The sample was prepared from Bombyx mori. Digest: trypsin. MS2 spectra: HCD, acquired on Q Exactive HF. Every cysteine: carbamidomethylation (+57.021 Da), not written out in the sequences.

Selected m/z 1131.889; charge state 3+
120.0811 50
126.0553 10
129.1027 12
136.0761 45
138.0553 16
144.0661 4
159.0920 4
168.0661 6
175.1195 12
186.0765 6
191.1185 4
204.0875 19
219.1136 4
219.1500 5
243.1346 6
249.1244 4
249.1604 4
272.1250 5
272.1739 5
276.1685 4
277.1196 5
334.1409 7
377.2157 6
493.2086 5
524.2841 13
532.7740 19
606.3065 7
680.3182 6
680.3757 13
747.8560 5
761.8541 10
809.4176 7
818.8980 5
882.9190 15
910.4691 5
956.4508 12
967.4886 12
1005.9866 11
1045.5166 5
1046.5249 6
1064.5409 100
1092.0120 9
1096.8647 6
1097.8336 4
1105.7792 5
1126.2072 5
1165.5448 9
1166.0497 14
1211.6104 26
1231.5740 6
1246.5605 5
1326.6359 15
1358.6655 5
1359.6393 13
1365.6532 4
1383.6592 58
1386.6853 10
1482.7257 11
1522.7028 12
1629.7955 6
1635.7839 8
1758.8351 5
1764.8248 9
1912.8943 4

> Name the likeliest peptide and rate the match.
FADFTNVLHGEQYIEFVGDFPGTEGVFTTR
Chance of being right: 99%

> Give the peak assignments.
120.0811 is immonium F; 136.0761 is immonium Y; 175.1195 is y(1); 191.1185 is a(2); 219.1136 is b(2); 243.1346 is internal-IE; 249.1244 is internal-FT; 272.1250 is internal-VGD; 276.1685 is y(2); 277.1196 is internal-EF; 334.1409 is b(3); 377.2157 is y(3); 524.2841 is y(4); 532.7740 is y(10)++; 606.3065 is y(11)++; 680.3182 is b(12)++; 680.3757 is y(6); 761.8541 is b(13)++; 809.4176 is y(7); 882.9190 is b(15)++; 910.4691 is y(8); 956.4508 is b(16)++; 967.4886 is y(9); 1005.9866 is b(17)++; 1045.5166 is b(9); 1046.5249 is y(10)-H2O; 1064.5409 is y(10); 1092.0120 is b(19)++; 1126.2072 is parent-NH3+++; 1165.5448 is b(20)++; 1166.0497 is y(21)-H2O++; 1211.6104 is y(11); 1231.5740 is b(11); 1326.6359 is y(12); 1359.6393 is b(12); 1365.6532 is y(13)-H2O; 1383.6592 is y(13); 1482.7257 is y(14); 1522.7028 is b(13); 1629.7955 is y(15); 1635.7839 is b(14); 1758.8351 is y(16); 1764.8248 is b(15)

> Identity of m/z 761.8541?
m/z 761.8541 is due to b(13)++, that is, the first 13 residues (FADFTNVLHGEQY), charge 2+.

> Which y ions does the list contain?
y1, y2, y3, y4, y6, y7, y8, y9, y10, y11, y12, y13, y14, y15 and y16.

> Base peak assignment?
The peak at m/z 1064.5409 belongs to y(10), i.e. the last 10 residues (PGTEGVFTTR), charge 1+.